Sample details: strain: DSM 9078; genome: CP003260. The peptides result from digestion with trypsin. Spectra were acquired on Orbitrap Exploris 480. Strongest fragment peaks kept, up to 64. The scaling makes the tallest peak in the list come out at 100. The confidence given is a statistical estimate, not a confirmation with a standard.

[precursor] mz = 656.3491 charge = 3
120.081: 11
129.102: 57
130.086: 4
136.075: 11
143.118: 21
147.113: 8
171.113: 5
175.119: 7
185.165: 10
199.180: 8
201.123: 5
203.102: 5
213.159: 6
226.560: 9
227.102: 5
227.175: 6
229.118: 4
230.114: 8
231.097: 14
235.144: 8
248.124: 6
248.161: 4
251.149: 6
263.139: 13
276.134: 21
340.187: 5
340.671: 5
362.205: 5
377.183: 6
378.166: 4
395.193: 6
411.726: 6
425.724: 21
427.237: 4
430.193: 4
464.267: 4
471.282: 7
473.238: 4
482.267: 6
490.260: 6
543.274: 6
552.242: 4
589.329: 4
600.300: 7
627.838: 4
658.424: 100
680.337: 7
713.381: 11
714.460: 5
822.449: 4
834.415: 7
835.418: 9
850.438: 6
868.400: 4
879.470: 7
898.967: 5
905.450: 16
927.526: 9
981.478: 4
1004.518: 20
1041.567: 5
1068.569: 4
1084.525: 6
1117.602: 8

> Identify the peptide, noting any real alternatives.
GIKGEDIHIVANMVQNTK - 0.99

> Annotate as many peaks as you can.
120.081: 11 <?>
129.102: 57 <y1-H2O>
130.086: 4 <y1-NH3>
136.075: 11 <?>
143.118: 21 <a2>
147.113: 8 <y1>
171.113: 5 <b2>
175.119: 7 <?>
185.165: 10 <?>
199.180: 8 <?>
201.123: 5 <?>
203.102: 5 <?>
213.159: 6 <?>
226.560: 9 <?>
227.102: 5 <?>
227.175: 6 <?>
229.118: 4 <?>
230.114: 8 <?>
231.097: 14 <?>
235.144: 8 <?>
248.124: 6 <?>
248.161: 4 <y2>
251.149: 6 <?>
263.139: 13 <?>
276.134: 21 <?>
340.187: 5 <?>
340.671: 5 <?>
362.205: 5 <y3>
377.183: 6 <?>
378.166: 4 <?>
395.193: 6 <?>
411.726: 6 <?>
425.724: 21 <b8 2+>
427.237: 4 <?>
430.193: 4 <int(KGED)>
464.267: 4 <?>
471.282: 7 <?>
473.238: 4 <y4-NH3>
482.267: 6 <b9 2+>
490.260: 6 <y4>
543.274: 6 <?>
552.242: 4 <?>
589.329: 4 <y5>
600.300: 7 <b6>
627.838: 4 <y11 2+>
658.424: 100 <?>
680.337: 7 <?>
713.381: 11 <b7>
714.460: 5 <?>
822.449: 4 <a8>
834.415: 7 <y7>
835.418: 9 <?>
850.438: 6 <b8>
868.400: 4 <?>
879.470: 7 <?>
898.967: 5 <y16 2+>
905.450: 16 <y8>
927.526: 9 <?>
981.478: 4 <?>
1004.518: 20 <y9>
1041.567: 5 <?>
1068.569: 4 <?>
1084.525: 6 <?>
1117.602: 8 <y10>